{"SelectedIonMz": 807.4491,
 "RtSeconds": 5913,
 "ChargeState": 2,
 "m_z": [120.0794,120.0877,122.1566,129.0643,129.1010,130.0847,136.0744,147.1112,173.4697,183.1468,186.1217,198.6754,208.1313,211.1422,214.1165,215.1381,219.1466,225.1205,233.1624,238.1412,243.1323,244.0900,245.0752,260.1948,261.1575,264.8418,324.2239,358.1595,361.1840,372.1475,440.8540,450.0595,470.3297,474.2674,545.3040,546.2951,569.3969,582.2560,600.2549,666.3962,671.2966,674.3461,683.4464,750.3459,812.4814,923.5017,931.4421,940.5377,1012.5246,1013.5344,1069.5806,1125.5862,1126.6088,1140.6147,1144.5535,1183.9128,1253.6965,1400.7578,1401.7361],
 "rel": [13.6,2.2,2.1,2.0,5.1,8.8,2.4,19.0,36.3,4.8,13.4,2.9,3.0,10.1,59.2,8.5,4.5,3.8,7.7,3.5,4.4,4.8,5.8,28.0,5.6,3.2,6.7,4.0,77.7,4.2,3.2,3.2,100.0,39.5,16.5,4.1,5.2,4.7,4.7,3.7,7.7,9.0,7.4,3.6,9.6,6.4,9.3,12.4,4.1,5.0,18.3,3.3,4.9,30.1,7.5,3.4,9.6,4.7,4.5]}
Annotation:
147.1112	y1 +K
260.1948	y2 +L
470.3297	y4 +PI
569.3969	y5 +V
812.4814	y7 +EN
940.5377	y8 +Q
1069.5806	y9 +E
1140.6147	y10 +A
1253.6965	y11 +L
1400.7578	y12 +F
214.1165	b2 +(+43.01)-AV
361.1840	b3 +F
474.2674	b4 +L
545.3040	b5 +A
674.3461	b6 +E
931.4421	b8 +QE
1144.5535	b10 +NV
129.1010	y1-H2O
130.0847	y1-NH3
186.1217	a2
183.1468	internal-PI-CO
211.1422	internal-PI
233.1624	internal-FL-CO
244.0900	internal-EN
261.1575	internal-FL
324.2239	internal-PIL
372.1475	internal-QEN
120.0794	immonium F
ID: (+43.01)-AVFLAEQENVPILK, very likely
Modifications: carbamylation on the N-terminus | Theoretical neutral mass: 1612.8825 Da | Error: +0.7 ppm | Intensity explained: 77% | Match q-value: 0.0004 | Residues the ladder does not order: A1-V2, P11-I12

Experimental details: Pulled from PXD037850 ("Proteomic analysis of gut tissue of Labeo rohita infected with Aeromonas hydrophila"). This sample is of Labeo rohita origin. The sample: material: intestine tissue; treatment: vehicle (PBS injection); time: 48 hours post infection. Enzyme: trypsin. MS/MS on Orbitrap Fusion, fragmentation by HCD.